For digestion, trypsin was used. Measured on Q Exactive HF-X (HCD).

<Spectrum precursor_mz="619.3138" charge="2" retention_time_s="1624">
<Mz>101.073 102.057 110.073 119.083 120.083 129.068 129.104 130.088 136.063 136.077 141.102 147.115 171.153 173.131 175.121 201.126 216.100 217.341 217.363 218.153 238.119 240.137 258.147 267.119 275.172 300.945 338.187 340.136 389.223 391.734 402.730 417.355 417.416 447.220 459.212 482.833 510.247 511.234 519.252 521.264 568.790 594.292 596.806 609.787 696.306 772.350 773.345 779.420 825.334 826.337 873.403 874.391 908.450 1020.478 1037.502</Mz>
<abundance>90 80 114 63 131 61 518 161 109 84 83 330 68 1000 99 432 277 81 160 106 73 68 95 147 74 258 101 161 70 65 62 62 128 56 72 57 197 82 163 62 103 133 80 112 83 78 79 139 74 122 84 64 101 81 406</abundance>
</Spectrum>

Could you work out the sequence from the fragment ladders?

At charge 2+, a precursor m/z of 619.3138 gives a neutral mass of 1236.613 Da.

y ladder (C-terminus first), start = water + proton (19.018):
y1 147.115: +128.097 = K
y2 218.153: +71.038 = A
y4 447.220: +229.067 = perhaps D + N (order unknown)
y5 594.292: +147.072 = F
y(n) 779.420: +185.128 = perhaps G + K (order unknown)
y(n) 908.450: +129.030 = E
y(n) 1037.502: +129.052 = E
From the last y ion to the intact peptide (MH+): 200.12 = perhaps L/I + S, or T + V (order unknown)

b series, N-terminal residue first, counted from a proton (1.007):
b2 201.126: +200.119 = perhaps L/I + S, or T + V (order unknown)
b4 459.212: +258.086 = tentatively E + E
b(n) 1020.478: +561.266 = a gap (residues unknown)
Whole peptide (MH+, less water) minus the last b ion: 199.13 = perhaps A + K (order unknown)

Sequence with mass gaps: [gap 200.119]EE[gap 185.128]F[gap 229.067]AK.

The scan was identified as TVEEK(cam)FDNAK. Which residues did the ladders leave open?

TV accounts for the 200.119 gap (calc. 200.116).
K(cam) accounts for the 185.128 gap (calc. 185.116).
DN accounts for the 229.067 gap (calc. 229.070).
Whole peptide: calculated 1236.599 Da, measured 1236.613.

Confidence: very likely
Annotation: 102.057 -> immonium E; 120.083 -> immonium F; 129.104 -> y1-H2O; 130.088 -> y1-NH3; 147.115 -> y1; 173.131 -> a2; 201.126 -> b2; 218.153 -> y2; 447.220 -> y4; 459.212 -> b4; 510.247 -> y8-H2O^2; 519.252 -> y8^2; 568.790 -> y9^2; 594.292 -> y5; 779.420 -> y6; 908.450 -> y7; 1020.478 -> b8; 1037.502 -> y8